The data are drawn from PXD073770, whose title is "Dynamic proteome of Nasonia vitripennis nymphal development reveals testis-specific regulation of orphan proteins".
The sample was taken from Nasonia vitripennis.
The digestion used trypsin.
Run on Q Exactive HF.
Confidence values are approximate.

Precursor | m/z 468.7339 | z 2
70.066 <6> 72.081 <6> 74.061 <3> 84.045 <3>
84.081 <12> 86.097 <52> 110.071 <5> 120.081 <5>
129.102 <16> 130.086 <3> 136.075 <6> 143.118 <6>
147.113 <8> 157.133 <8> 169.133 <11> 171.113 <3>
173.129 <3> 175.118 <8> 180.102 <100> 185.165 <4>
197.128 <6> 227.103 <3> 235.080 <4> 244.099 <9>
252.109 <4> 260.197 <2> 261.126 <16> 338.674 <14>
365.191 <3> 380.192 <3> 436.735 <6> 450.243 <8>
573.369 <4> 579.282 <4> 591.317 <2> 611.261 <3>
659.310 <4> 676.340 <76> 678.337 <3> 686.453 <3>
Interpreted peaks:
mz,ion
175.118,y1 +R
450.243,y3 +FQ
579.282,y4 +E
676.340,y5 +P
338.674,y5^2
261.126,b2 +LM(ox)
659.310,y5-17
197.128,b2-64
436.735,precursor-64^2
227.103,internal PE
70.066,Imm-P
84.045,Imm-E-18
86.097,Imm-L/I
120.081,Imm-F
Best hit: LM(ox)PEFQR - high
Calculated monoisotopic mass: 935.4535 Da | Backbone bonds with an ion: 4 of 6 | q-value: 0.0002 | Protein match: 1-Cys peroxiredoxin (100117827, A0A7M7H1T5) | Location: 54-60 | Observed mass: 935.453 Da